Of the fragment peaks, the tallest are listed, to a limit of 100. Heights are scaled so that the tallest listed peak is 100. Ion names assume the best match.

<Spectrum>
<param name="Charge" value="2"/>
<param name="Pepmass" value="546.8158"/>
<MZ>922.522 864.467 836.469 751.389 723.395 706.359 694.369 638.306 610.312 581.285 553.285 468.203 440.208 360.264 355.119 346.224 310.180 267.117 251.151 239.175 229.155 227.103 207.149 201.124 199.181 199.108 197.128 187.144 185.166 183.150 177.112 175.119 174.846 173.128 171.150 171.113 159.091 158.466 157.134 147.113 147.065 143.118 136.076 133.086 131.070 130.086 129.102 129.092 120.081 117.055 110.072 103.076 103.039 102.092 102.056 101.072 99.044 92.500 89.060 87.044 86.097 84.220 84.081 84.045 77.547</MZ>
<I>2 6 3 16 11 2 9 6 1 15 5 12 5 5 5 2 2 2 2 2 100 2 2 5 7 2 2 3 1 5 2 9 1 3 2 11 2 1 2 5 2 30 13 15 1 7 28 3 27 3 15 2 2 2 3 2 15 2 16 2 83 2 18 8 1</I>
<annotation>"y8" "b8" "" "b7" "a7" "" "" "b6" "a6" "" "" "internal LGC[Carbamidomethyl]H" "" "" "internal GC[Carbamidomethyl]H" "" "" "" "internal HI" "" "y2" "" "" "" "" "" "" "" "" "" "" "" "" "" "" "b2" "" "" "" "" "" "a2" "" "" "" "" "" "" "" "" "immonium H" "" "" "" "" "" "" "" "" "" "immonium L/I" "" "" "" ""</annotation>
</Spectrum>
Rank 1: GLLGC[Carbamidomethyl]HILPL
Probability correct: 0.90
Theoretical neutral mass: 1091.6161 Da; Precursor error: +0.8 ppm; Matched intensity: 51%; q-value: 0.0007; Observed mass: 1091.617 Da; Order not shown by the fragments: G1-L2, L3-H6, P9-L10

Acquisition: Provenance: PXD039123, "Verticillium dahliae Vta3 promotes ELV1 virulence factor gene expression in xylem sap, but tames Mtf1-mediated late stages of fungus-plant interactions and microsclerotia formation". This one is from Verticillium dahliae JR2. The sample: strain: JR2; material: mycelium; medium: potato dextrose medium; time: 5 days growth; extract: GFP-Trap pull-down eluate. The protease used was trypsin. Mass spectrometer: Q Exactive HF. Charge deconvolution was applied to those fragments whose charge was readable.